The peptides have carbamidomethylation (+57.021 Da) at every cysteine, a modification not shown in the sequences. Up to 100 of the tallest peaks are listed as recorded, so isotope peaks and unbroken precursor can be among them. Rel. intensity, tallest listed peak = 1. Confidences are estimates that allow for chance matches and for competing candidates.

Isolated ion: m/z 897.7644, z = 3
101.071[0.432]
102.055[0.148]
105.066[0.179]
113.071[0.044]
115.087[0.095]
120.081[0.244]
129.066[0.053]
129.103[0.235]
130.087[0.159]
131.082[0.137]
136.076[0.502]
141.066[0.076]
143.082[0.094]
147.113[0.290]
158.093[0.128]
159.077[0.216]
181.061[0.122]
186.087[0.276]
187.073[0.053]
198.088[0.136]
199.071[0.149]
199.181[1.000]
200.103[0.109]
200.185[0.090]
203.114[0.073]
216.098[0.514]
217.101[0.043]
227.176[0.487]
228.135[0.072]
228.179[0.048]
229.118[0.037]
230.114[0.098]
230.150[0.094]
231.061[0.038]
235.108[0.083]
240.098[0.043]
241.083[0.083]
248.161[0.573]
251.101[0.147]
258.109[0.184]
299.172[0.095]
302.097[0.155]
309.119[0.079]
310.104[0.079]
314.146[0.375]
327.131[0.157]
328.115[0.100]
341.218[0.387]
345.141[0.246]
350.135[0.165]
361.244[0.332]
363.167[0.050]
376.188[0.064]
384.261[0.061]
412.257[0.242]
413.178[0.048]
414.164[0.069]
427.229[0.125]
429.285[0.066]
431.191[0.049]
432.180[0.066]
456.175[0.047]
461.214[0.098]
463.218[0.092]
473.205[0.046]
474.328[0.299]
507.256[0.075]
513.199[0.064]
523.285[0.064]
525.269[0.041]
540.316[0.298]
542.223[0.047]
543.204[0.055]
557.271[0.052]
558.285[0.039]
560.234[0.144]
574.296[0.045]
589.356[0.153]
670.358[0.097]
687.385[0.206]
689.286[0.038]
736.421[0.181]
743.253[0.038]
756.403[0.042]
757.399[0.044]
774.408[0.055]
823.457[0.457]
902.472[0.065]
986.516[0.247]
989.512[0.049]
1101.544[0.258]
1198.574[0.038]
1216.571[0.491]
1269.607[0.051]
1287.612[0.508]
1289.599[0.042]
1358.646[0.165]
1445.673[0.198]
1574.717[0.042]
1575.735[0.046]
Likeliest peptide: LINAQFSQSQESAADDYSFDLLTK (99%)
Chemical formula: C118H179N29O43; Error: +0.1 ppm; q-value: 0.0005; Residues whose order the peaks leave open: none
Marked peaks:
m/z 147.113: y1
m/z 248.161: y2
m/z 361.244: y3
m/z 474.328: y4
m/z 589.356: y5
m/z 736.421: y6
m/z 823.457: y7
m/z 986.516: y8
m/z 1101.544: y9
m/z 1216.571: y10
m/z 1287.612: y11
m/z 1358.646: y12
m/z 1445.673: y13
m/z 1574.717: y14
m/z 1289.599: y23²⁺
m/z 227.176: b2
m/z 341.218: b3
m/z 412.257: b4
m/z 540.316: b5
m/z 687.385: b6
m/z 774.408: b7
m/z 902.472: b8
m/z 989.512: b9
m/z 129.103: y1-H2O
m/z 130.087: y1-NH3
m/z 230.150: y2-H2O
m/z 1198.574: y10-H2O
m/z 1269.607: y11-H2O
m/z 523.285: b5-NH3
m/z 670.358: b6-NH3
m/z 756.403: b7-H2O
m/z 199.181: a2
m/z 384.261: a4
m/z 115.087: internal AA-CO
m/z 131.082: internal SA-CO
m/z 141.066: internal SA-H2O
m/z 143.082: internal AA
m/z 158.093: internal NA-CO
m/z 159.077: internal SA
m/z 186.087: internal NA
m/z 187.073: internal AD
m/z 198.088: internal SQ-H2O
m/z 200.103: internal AQ
m/z 216.098: internal SQ
m/z 228.135: internal IN
m/z 229.118: internal DL
m/z 230.114: internal SAA
m/z 231.061: internal DD
m/z 235.108: internal FS
m/z 240.098: internal QE-H2O
m/z 251.101: internal YS
m/z 258.109: internal QE
m/z 299.172: internal INA
m/z 302.097: internal ADD
m/z 314.146: internal NAQ
m/z 327.131: internal SQE-H2O
m/z 345.141: internal SQE
m/z 350.135: internal SFD
m/z 363.167: internal QFS
m/z 376.188: internal FDL
m/z 427.229: internal INAQ
m/z 431.191: internal SQSQ
m/z 461.214: internal NAQF
m/z 463.218: internal SFDL
m/z 513.199: internal DYSF
m/z 101.071: immonium Q
m/z 102.055: immonium E
m/z 120.081: immonium F
m/z 136.076: immonium Y
m/z 200.185: a2+i
m/z 217.101: internal SQ+i
m/z 228.179: b2+i

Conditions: The sample was obtained from Cupriavidus necator H16. Proteolysis was carried out with trypsin. Instrument | Q Exactive HF. Fragment m/z values are singly charged equivalents where a charge could be assigned, and as recorded otherwise.